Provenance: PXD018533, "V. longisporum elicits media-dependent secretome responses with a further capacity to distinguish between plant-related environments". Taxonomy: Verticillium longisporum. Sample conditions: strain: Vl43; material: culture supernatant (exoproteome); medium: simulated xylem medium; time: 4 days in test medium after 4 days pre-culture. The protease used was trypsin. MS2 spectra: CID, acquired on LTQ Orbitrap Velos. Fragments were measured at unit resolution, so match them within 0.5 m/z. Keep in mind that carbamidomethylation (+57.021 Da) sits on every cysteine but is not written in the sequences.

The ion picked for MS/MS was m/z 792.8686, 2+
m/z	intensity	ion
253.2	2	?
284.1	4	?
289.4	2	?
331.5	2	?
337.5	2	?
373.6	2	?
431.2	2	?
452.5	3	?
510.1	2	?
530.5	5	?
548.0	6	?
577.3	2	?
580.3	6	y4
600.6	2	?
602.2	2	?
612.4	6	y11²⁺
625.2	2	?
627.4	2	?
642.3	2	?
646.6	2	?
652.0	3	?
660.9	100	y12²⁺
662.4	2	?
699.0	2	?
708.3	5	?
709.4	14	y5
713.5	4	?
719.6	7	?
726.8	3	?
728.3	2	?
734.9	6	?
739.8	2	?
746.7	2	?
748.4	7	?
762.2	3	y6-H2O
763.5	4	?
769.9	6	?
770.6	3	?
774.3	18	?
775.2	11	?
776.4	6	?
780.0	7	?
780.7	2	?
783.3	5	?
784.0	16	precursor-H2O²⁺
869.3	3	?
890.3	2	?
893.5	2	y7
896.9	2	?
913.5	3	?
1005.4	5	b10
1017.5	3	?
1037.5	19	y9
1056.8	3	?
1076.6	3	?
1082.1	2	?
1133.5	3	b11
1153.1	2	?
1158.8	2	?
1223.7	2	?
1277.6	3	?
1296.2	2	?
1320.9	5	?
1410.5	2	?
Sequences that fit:
#1 YTPADGSLAEQYNR [secure, 99%]
Modifications: none; Theoretical neutral mass: 1583.7216 Da; Precursor error: +0.7 ppm; Matched intensity: 47%; Order not shown by the fragments: Y1-T2, A4-D5, G6-S7, L8-A9, Y12-R14